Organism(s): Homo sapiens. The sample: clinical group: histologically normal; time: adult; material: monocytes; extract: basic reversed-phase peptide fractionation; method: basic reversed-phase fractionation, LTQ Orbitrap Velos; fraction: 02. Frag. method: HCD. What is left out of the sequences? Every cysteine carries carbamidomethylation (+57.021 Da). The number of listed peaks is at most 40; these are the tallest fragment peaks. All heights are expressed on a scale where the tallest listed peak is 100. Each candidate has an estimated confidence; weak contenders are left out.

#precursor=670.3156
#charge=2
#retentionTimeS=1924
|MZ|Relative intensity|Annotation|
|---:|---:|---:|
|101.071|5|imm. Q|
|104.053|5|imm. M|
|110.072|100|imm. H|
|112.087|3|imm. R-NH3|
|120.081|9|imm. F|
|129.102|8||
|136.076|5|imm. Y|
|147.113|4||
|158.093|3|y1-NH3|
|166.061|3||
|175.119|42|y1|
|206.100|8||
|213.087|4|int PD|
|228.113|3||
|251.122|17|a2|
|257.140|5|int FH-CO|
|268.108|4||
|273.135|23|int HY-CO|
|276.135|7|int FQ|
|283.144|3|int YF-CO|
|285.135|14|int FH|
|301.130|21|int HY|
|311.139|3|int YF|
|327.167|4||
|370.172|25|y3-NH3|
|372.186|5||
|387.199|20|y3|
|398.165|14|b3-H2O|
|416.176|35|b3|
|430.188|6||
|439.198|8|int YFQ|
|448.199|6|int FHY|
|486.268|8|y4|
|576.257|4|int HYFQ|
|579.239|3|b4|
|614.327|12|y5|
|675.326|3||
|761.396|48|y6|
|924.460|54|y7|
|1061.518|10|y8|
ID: MFHYFQVPDR
Confidence: 99%
Alternative assignments: none
Modified residues: none | Elemental formula: C63H86N16O15S | Precursor mass error: -1.0 ppm | Share of listed intensity explained: 91% | Taxon: Homo sapiens | Observed mass: 1338.617 Da | Residues the ladder does not order: M1-F2, P8-D9